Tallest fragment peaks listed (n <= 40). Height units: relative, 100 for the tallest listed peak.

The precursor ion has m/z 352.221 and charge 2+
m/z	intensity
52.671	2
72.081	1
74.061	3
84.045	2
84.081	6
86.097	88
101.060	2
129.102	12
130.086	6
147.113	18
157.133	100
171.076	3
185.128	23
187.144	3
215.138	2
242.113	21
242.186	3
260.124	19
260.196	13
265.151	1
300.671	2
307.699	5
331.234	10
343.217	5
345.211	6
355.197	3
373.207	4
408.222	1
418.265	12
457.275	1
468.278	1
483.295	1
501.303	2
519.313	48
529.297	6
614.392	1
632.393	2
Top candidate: ALTSALK (confidence 99%)
PTMs: none; Formula: C31H58N8O10; Theoretical neutral mass: 702.4276 Da; Bonds covered: 6 of 6; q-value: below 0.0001; Source protein: Dihydrolipoamide acetyltransferase component of pyruvate dehydrogenase complex (BATR1942_05070, A0ABM5LW19); Observed mass: 702.427 Da; Stretches of unproven order: none
Annotation: 147.11 y1; 260.20 y2; 331.23 y3; 418.27 y4; 519.31 y5; 632.39 y6; 185.13 b2; 373.21 b4; 129.10 y1-H2O; 130.09 y1-NH3; 242.19 y2-H2O; 501.30 y5-H2O; 307.70 y6-H2O²⁺; 355.20 b4-H2O; 157.13 a2; 345.21 a4; 343.22 parent-H2O²⁺; 187.14 int. LT-CO; 215.14 int. LT; 242.11 int. TSA-H2O; 260.12 int. TSA; 74.06 immonium T; 84.08 immonium K-NH3; 86.10 immonium L/I

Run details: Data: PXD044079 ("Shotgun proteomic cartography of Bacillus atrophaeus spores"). The biological source of the sample is Bacillus atrophaeus ATCC 9372. Conditions of this sample: strain: ATCC 9372; material: spores; extract: SDS-PAGE single band, trypsin digest. The digesting enzyme was trypsin. Tandem mass spectra were obtained on Q Exactive HF.